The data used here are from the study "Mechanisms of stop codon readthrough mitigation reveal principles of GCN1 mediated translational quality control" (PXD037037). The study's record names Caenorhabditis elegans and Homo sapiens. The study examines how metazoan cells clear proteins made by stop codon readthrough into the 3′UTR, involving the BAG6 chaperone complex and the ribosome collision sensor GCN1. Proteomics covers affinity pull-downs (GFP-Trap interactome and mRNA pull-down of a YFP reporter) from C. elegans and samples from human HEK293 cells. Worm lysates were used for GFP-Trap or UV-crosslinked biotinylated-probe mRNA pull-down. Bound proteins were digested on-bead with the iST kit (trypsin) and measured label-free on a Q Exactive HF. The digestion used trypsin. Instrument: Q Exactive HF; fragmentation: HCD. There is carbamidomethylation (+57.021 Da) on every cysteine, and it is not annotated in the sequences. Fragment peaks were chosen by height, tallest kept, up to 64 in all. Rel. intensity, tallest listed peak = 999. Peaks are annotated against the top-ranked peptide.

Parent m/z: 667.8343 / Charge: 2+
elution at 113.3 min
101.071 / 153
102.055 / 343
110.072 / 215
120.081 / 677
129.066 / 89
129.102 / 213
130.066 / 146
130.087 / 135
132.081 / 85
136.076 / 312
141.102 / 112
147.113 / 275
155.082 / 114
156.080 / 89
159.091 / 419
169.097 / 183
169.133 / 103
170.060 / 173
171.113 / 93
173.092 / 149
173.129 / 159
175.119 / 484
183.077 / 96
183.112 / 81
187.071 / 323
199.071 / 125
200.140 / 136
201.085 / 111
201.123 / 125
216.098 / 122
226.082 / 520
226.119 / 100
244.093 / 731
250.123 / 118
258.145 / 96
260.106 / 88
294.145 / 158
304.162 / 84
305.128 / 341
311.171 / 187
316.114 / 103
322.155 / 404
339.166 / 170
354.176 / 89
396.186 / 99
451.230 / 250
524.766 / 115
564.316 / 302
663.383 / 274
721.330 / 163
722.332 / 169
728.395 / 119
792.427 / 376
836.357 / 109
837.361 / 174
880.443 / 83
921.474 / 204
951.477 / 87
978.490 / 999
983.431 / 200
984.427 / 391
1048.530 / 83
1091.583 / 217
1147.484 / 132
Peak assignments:
175.119: y1
304.162: y2
451.230: y3
564.316: y4
663.383: y5
792.427: y6
921.474: y7
978.490: y8
1091.583: y9
244.093: b2
226.082: b2-H2O
339.166: b3-H2O
396.186: b4-H2O
102.055: a1
216.098: a2
171.113: int IG
187.071: int GE
316.114: int GEE
120.081: immonium F
Candidate: ENIGEEVLFER
Conf.: 99%
Elemental formula: C58H91N15O21
Theoretical neutral mass: 1333.6514 Da
Error: +2.0 ppm
Intensity explained: 47%
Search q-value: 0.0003
Stretches of unproven order: E1-N2